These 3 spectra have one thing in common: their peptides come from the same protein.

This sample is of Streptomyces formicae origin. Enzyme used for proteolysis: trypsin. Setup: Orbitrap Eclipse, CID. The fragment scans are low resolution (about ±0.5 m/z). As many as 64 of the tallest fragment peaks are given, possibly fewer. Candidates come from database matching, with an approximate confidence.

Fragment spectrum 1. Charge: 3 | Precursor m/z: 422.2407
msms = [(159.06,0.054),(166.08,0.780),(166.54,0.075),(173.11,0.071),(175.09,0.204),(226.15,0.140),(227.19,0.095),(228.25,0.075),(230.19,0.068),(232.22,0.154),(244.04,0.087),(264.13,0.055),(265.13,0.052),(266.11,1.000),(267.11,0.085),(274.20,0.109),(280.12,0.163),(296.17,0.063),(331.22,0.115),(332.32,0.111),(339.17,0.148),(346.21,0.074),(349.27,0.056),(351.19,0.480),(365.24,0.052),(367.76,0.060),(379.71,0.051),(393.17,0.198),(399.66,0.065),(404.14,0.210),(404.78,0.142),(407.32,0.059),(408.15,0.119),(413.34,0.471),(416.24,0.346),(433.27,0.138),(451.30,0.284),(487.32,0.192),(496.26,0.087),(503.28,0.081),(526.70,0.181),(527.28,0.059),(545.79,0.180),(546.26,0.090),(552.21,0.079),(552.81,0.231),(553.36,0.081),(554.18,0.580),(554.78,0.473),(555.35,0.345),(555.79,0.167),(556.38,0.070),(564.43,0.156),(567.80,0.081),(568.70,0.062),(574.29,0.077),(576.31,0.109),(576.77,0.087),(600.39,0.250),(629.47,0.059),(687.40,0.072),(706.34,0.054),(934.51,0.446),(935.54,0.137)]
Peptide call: (tmtpro)-AGWSLDRR
Confidence in the match: 90%
Ions assigned:
175.09: y1
331.22: y2
166.08: y2++
280.12: y4++
433.27: b2
706.34: b4
934.51: b6
545.79: b7++
416.24: prec-H2O+++
159.06: immonium W
935.54: b6 iso1

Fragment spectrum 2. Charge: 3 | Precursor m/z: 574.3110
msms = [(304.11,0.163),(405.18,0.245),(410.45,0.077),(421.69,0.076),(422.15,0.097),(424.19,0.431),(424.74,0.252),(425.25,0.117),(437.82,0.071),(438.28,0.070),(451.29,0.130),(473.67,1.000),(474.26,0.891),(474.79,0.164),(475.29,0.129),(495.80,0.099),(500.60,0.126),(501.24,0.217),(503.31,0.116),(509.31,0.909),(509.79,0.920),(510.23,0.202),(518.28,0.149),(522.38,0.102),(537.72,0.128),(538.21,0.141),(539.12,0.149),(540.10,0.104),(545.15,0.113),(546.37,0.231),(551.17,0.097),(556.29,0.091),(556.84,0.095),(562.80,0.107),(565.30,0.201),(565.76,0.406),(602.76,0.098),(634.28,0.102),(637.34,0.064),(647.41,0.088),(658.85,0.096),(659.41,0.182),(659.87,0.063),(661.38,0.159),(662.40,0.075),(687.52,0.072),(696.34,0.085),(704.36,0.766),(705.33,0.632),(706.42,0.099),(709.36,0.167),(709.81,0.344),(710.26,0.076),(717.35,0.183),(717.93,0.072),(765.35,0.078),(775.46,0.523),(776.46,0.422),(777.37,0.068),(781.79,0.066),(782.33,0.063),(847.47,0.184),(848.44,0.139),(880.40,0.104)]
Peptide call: (tmtpro)-GVEAWVAGEITER
Confidence in the match: 99%
Ions assigned:
304.11: y2
405.18: y3
518.28: y4
647.41: y5
704.36: y6
775.46: y7
437.82: y8++
661.38: b4
847.47: b5
473.67: b6++
509.31: b7++
537.72: b8++
658.85: b10++
709.81: b11++
501.24: y4-NH3
662.40: b4 iso1

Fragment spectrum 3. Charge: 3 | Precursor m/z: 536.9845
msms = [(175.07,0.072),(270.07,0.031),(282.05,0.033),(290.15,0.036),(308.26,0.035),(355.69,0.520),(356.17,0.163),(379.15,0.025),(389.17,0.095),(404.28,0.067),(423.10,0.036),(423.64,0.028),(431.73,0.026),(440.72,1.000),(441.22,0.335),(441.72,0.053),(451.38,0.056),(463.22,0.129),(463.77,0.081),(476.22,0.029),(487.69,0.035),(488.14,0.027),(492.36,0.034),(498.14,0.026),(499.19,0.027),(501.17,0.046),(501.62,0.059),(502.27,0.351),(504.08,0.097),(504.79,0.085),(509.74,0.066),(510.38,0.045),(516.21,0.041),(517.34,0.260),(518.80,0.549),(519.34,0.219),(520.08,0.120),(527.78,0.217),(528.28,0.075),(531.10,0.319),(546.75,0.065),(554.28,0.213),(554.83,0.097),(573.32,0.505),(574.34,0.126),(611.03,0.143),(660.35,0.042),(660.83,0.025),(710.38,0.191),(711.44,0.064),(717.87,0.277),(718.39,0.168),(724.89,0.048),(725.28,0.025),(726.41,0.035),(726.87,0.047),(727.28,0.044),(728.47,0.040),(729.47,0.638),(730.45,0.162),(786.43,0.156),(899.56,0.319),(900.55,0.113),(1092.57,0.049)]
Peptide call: (tmtpro)-VIPDGLHAIVDR
Confidence in the match: 99%
Ions assigned:
175.07: y1
290.15: y2
389.17: y3
502.27: y4
573.32: y5
710.38: y6
355.69: y6++
440.72: y8++
1092.57: y10
546.75: y10++
404.28: b1
517.34: b2
729.47: b4
786.43: b5
899.56: b6
518.80: b7++
554.28: b8++
611.03: b9++
660.35: b10++
717.87: b11++
431.73: y8-H2O++
509.74: b7-H2O++
531.10: prec-H2O+++
574.34: y5 iso1
730.45: b4 iso1
900.55: b6 iso1

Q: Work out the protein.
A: Phosphoribosylformylglycinamidine cyclo-ligase (purM, A0A291QBQ2).

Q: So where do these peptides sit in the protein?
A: AGWSLDRR (209-216), VIPDGLHAIVDR (266-277), GVEAWVAGEITER (330-342).

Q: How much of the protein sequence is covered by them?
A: 33 of 357 residues (9%).